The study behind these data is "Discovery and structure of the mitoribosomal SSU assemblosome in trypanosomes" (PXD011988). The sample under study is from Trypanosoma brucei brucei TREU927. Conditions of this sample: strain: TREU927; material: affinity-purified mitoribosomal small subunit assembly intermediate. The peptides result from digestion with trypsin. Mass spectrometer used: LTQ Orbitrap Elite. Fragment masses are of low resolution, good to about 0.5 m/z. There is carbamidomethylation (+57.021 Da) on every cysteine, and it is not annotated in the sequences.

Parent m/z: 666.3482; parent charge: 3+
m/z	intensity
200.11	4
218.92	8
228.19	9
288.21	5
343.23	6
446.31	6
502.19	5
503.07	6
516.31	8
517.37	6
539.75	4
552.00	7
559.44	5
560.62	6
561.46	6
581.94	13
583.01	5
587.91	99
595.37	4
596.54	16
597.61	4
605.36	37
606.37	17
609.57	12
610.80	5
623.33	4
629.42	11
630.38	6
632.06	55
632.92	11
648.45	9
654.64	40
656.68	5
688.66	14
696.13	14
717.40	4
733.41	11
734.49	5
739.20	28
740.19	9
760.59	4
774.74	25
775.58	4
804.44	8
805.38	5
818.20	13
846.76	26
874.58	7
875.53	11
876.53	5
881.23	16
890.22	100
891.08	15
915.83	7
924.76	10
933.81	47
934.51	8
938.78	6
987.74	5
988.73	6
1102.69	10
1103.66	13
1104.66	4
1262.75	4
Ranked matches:
1. MSSGSATIPQEALHWLLR, probability 0.99
Theoretical neutral mass: 1996.0200 Da
Explained intensity: 51%
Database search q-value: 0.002
Protein's organism: Trypanosoma brucei
Residues whose order the peaks leave open: S3-G4, P9-L16, L17-R18
Fragment matches: 218.92 [b2+] | 288.21 [y2+] | 587.91 [y16-H2O+++] | 632.06 [y10++] | 688.66 [y11++] | 717.40 [b8-H2O+] | 739.20 [y12++] | 774.74 [y13++] | 818.20 [y14++] | 846.76 [y15++ or b16-H2O++] | 881.23 [y16-H2O++] | 890.22 [y16++] | 924.76 [y17-H2O++] | 933.81 [y17++] | 1262.75 [y10+]